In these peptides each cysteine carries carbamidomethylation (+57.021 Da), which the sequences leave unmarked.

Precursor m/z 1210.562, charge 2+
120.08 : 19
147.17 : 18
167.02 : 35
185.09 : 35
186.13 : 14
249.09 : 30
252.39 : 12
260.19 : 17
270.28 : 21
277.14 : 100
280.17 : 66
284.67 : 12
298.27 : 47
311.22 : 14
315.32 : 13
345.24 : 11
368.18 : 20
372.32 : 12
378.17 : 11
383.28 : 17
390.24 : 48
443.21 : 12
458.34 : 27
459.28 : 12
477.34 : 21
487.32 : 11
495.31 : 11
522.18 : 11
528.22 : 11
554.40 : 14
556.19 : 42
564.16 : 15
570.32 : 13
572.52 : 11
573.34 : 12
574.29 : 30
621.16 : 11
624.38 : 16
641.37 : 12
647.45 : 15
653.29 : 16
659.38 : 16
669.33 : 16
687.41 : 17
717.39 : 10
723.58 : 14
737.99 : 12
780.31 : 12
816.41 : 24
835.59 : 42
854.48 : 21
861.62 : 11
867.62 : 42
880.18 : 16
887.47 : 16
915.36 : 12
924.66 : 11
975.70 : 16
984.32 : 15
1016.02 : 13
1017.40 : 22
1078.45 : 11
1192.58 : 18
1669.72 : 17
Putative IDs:
1. FELPSIPENCGHNAHM[Oxidation]FYIK (high, 99%)
Chemical formula: C109H158N28O31S2
Theoretical neutral mass: 2419.1089 Da
Intensity explained: 35%
Bond coverage: 10 of 19
Observed mass: 2419.109 Da
Stretches of unproven order: F1-E2, P7-A14, F17-Y18
Marked peaks: 147.17 = y1; 249.09 = a2; 260.19 = y2; 277.14 = b2; 372.32 = b3-H2O; 390.24 = b3; 487.32 = b4; 556.19 = b5-H2O; 570.32 = y4; 574.29 = b5; 659.38 = a6; 669.33 = b6-H2O; 687.41 = b6; 717.39 = y5; 854.48 = y6; 867.62 = y14^2+; 1016.02 = y17^2+

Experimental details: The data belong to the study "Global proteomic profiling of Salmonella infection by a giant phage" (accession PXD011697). Experimental condition: organism: Salmonella enterica serovar Typhimurium; material: cells; medium: M9CA medium with glucose. The peptides result from digestion with trypsin. The measurements were made on Orbitrap Fusion Lumos. Fragment m/z values are accurate only to about 0.5.